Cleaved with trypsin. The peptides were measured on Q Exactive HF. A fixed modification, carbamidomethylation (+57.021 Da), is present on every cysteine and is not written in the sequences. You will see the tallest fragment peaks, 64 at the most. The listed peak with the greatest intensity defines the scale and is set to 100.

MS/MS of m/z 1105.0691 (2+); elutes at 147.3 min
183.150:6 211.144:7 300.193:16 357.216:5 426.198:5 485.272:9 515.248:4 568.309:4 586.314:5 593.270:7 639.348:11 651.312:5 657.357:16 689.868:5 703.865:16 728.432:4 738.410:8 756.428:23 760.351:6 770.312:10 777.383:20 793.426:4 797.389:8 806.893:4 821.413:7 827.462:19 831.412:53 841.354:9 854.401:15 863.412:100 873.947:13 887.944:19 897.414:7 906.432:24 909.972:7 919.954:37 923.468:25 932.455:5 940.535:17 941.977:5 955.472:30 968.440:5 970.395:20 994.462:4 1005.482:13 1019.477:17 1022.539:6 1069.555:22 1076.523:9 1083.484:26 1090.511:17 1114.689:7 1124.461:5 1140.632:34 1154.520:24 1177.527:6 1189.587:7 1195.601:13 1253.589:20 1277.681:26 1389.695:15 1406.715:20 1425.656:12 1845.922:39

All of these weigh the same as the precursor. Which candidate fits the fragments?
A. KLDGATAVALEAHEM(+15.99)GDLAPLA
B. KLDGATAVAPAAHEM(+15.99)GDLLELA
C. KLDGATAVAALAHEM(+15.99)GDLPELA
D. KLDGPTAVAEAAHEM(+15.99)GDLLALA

The answer is A. b and y ions that find a matching peak: 18 for A, 6 for B, 6 for C and 1 for D.

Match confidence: very high, 99%
Fragment assignments: internal-PL-28 183.15, internal-PL 211.14, y3 300.19, b3 357.22, b5 485.27, b6-18 568.31, b6 586.31, b13(2+) 639.35, b7 657.36, b14(2+) 703.87, a8 728.43, b8-18 738.41, b8 756.43, b15(2+) 777.38, b16-17(2+) 797.39, b9 827.46, b17-18(2+) 854.40, b17(2+) 863.41, b18(2+) 919.95, y9 932.46, b10 940.54, b19(2+) 955.47, b12 1140.63, b13 1277.68, b14-17 1389.70, b14 1406.72